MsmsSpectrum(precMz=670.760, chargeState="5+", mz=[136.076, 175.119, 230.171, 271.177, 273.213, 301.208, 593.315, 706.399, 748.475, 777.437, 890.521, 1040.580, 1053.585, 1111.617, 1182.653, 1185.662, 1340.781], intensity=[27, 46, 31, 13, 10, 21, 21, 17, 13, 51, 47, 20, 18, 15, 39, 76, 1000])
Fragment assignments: 230.171 [tag ion]
Leading candidate: (+229.16)-DC(+57.02)ISWVGDEGEFK(+229.16)LNQPELVAQK(+229.16), probability 60%
Precursor neutral mass: 3348.764 Da

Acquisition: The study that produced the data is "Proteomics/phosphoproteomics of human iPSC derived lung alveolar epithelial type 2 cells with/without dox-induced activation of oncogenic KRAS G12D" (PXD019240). Species of origin: Homo sapiens. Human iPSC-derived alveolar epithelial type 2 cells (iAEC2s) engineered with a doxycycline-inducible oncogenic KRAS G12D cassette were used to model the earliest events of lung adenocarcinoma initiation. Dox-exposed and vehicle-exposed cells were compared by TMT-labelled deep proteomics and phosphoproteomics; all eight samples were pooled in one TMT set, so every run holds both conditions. The sample was digested using trypsin. The peptides were measured on Q Exactive HF-X. Fragments with a clear isotope pattern were recalculated as singly charged ions.